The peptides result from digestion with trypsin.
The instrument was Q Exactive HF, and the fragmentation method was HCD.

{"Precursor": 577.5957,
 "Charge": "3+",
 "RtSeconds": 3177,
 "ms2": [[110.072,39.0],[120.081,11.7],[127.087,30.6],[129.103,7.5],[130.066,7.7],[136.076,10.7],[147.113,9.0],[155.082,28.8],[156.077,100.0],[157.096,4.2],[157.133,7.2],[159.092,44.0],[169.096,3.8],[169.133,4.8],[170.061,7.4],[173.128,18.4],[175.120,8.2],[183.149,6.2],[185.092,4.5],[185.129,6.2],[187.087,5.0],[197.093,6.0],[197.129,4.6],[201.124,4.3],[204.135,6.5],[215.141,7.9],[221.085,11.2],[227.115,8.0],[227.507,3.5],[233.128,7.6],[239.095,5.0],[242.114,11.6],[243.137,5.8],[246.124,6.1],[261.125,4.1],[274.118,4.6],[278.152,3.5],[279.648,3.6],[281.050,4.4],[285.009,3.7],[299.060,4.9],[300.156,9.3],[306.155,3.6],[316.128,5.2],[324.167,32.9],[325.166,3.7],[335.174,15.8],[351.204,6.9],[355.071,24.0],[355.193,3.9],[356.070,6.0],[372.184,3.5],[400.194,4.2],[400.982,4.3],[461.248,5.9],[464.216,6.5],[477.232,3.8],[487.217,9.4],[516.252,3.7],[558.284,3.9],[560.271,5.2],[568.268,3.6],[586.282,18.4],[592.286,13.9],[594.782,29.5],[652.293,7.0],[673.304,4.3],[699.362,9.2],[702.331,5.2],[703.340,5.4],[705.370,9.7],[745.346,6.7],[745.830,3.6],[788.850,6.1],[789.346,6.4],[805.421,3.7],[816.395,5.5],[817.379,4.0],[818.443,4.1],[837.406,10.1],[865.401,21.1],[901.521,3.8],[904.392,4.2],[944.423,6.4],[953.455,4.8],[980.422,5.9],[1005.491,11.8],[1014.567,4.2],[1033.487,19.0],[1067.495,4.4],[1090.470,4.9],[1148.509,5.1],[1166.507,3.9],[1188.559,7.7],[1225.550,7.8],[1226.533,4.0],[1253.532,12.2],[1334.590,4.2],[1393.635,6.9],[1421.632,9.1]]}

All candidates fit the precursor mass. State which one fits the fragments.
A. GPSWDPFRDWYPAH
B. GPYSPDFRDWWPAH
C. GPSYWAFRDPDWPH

GPSWDPFRDWYPAH (A). Matched b and y fragment ions: 12 for A, 5 for B and 5 for C.

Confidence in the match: 99%
Fragment matches: 156.077 [y1], 159.092 [immonium W], 110.072 [immonium H], 324.167 [y3], 127.087 [a2], 594.782 [y9²⁺], 155.082 [b2], 865.401 [PFRDWY internal], 120.081 [immonium F], 242.114 [b3], 136.076 [immonium Y], 227.115 [y2], 1188.559 [y9], 233.128 [YP-CO internal], 652.293 [y10²⁺], 745.346 [y11²⁺], 464.216 [y7-NH3²⁺], 944.423 [y7], 789.346 [y12²⁺+i], 788.850 [y12²⁺], 246.124 [SW-CO internal], 274.118 [SW internal], 185.092 [PS internal], 673.304 [y5], 157.096 [PS-CO internal], 261.125 [YP internal], 1226.533 [b10-H2O], 169.096 [PA internal], 306.155 [y3-H2O]